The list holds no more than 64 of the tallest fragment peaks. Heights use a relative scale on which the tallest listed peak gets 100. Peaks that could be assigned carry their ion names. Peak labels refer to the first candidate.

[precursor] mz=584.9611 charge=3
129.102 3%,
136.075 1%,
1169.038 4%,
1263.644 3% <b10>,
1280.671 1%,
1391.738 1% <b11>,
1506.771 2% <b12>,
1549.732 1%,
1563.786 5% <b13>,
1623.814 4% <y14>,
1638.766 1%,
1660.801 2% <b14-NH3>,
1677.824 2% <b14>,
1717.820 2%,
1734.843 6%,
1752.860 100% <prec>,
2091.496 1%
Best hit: EIREAFRVFDKDGNG (prob. 0.90)
Modified residues: none
Formula: C76H117N23O25
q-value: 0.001
Residues whose order the peaks leave open: I2-D10

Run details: The sample originates from Bos taurus. Cell lysis, BoLA-I depletion then BoLA-DR immunoaffinity capture (ILA-21), acid elution, RP-HPLC fractionation with odd/even pooling; nanoLC-MS/MS on PepMap C18, HCD top20 on Orbitrap Fusion Lumos or Q Exactive HF-X. The peptides were analyzed without enzymatic digestion.